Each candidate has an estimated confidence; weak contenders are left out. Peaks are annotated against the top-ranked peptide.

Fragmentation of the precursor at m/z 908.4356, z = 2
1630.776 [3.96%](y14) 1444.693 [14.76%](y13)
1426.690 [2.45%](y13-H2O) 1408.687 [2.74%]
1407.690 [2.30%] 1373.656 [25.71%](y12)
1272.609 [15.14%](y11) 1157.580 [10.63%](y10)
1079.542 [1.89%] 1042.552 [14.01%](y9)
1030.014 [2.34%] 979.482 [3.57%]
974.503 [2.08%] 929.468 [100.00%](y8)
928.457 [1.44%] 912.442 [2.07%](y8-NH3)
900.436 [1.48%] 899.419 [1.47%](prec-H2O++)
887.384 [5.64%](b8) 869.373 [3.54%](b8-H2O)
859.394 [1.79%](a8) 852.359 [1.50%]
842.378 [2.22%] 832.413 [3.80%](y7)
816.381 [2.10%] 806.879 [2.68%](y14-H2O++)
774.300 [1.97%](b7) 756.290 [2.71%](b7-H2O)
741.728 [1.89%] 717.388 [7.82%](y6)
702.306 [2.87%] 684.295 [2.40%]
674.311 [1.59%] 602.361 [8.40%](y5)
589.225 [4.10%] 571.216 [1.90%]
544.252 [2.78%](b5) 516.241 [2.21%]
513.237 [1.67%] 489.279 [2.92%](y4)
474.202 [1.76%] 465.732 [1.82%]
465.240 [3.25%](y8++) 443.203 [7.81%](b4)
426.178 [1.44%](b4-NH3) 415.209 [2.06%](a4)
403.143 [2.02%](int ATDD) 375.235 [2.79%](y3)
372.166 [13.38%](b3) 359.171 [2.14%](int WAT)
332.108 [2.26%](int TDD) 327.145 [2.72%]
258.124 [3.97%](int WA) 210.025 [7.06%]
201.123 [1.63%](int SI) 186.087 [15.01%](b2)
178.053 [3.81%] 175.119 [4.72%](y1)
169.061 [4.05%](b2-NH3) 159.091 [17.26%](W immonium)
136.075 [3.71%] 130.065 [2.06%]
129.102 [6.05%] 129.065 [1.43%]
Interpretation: GQWATDDIPDDLNSIR
Certainty: strong, 90%
Modified residues: none
Calculated monoisotopic mass: 1814.8435 Da
Mass error: +7.2 ppm
Explained intensity: 81%
Bond coverage: 13 of 15
Species: Homo sapiens
Peptide ends: one end was not made by the enzyme

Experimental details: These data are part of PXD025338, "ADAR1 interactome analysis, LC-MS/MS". Sample organism: Homo sapiens. Recorded for this sample: strain: HEK-293T; material: cells. Digestion protease: trypsin. Spectra were acquired by HCD fragmentation; the instrument was Q Exactive.